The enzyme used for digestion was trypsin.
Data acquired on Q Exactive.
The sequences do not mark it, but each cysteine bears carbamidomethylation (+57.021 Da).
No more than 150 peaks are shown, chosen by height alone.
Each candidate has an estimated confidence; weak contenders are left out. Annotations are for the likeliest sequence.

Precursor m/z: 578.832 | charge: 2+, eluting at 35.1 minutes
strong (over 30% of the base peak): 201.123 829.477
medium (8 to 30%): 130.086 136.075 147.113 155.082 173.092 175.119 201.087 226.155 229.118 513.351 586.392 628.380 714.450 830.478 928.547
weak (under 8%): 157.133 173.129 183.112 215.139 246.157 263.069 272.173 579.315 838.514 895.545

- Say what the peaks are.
  147.113 y1, 586.392 y5, 714.450 y7, 829.477 y8, 928.547 y9, 229.118 b2, 130.086 y1-NH3, 201.123 a2, 215.139 int. TI, 226.155 int. PK, 830.478 y8 isotope

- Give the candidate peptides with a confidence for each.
  DIVDGAPKTIK (99%)

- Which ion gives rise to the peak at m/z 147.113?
  That peak, m/z 147.113, is y1: the last residue (K), charge 1+.

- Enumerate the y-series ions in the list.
  y1, y5, y7, y8 and y9.

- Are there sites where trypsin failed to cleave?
  1, namely after K8.